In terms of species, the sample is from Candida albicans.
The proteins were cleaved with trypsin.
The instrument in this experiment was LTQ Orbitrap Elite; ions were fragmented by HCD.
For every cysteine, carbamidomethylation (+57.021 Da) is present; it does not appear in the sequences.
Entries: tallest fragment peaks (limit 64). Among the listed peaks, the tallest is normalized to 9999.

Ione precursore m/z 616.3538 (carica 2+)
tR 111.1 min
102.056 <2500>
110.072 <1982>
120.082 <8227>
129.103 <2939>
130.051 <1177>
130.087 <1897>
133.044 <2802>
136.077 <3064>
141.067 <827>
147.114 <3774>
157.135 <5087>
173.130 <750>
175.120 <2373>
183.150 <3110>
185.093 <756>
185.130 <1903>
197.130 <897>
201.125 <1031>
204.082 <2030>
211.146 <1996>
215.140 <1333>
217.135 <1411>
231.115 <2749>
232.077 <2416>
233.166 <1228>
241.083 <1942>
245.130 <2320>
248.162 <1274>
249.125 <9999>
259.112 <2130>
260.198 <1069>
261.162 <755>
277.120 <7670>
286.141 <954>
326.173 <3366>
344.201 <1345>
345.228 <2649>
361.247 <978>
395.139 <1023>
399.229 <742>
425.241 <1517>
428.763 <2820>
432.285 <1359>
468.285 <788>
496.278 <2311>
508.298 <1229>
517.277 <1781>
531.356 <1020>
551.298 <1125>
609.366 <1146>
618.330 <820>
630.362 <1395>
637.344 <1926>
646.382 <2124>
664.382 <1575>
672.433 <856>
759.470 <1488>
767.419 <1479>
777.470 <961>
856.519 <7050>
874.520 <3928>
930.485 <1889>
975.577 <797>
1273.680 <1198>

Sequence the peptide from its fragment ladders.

For the precursor at m/z 616.3538 in charge state 2+, the neutral mass is 1230.693 Da.

Beginning at water plus a proton (19.018), read the y ions from the C-terminus:
y1 147.114: +128.096 = K
y2 248.162: +101.048 = T
y3 361.247: +113.085 = L/I
y4 432.285: +71.038 = A
y5 531.356: +99.071 = V
y6 646.382: +115.026 = D
y7 759.470: +113.088 = L/I
y8 856.519: +97.049 = P
Difference between MH+ and the last y ion: 375.18 = a stretch that the mass alone does not identify

Reading, N- to C-terminus: <375.18>PLDVALTK (unresolved stretches are given as masses). Leu and Ile weigh the same, so both are written L.

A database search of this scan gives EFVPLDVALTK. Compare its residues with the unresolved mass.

375.18 Da is EFV, whose residues add up to 375.179.
The whole peptide comes to 1230.686 Da, against 1230.693 measured.

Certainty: secure
Assigned peaks: 147.114 y1, 248.162 y2, 361.247 y3, 432.285 y4, 531.356 y5, 646.382 y6, 759.470 y7, 856.519 y8, 428.763 y8++, 277.120 b2, 129.103 y1-H2O, 130.087 y1-NH3, 259.112 b2-H2O, 102.056 a1, 249.125 a2, 286.141 internal DVA, 326.173 internal PLD, 344.201 internal FVP, 399.229 internal LDVA, 425.241 internal VPLD, 496.278 internal PLDVA, 609.366 internal PLDVAL, 120.082 imm F